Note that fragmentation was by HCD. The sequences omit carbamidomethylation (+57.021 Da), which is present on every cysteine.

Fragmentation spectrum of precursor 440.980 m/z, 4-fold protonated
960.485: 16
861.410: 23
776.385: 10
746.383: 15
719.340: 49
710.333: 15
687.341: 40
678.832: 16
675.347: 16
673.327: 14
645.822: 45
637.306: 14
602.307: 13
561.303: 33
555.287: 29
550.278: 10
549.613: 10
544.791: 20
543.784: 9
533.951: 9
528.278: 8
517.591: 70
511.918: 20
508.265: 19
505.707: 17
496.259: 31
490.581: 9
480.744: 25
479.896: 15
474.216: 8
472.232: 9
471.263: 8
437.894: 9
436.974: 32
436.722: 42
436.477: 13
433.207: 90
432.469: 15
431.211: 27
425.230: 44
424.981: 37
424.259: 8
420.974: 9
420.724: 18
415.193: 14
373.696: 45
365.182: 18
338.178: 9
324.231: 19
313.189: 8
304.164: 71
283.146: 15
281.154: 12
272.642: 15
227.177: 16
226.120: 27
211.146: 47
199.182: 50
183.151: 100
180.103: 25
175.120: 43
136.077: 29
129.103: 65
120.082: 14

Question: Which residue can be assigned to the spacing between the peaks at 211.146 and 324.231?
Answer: The residue mass of leucine or isoleucine (L/I) is 113.084, which matches the gap of 113.085.

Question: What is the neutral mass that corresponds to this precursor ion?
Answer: 1759.891 Da, from (m/z − 1.00728) × 4.

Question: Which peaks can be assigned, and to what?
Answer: {"175.12": "y1+", "304.16": "y2+", "433.21": "y3+", "561.30": "y4+", "281.15": "y4++", "675.35": "y5+", "338.18": "y5++", "746.38": "y6+", "373.70": "y6++", "861.41": "y7+", "431.21": "y7++", "960.49": "y8+", "480.74": "y8++", "544.79": "y9++", "602.31": "y10++", "645.82": "y11++", "719.34": "y12++", "479.90": "y12+++", "517.59": "y13+++", "555.29": "y14+++", "211.15": "b2+", "324.23": "b3+", "471.26": "b4+", "673.33": "b6+", "508.27": "b9++", "543.78": "b10++", "415.19": "y3-H2O+", "272.64": "y4-NH3++", "365.18": "y6-NH3++", "472.23": "y8-NH3++", "637.31": "y11-NH3++", "687.34": "y12-CH4SO++", "710.33": "y12-H2O++", "183.15": "a2+", "424.98": "p-CH4SO++++", "436.48": "p-H2O++++", "436.72": "p-NH3++++", "199.18": "internal-LL-CO", "227.18": "internal-LL", "425.23": "p-CH4SO++++ 13C", "436.97": "p-NH3++++ 13C"}

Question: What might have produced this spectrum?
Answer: PLLM[Oxidation]SDKVDANKEER
Confidence in the match: 99%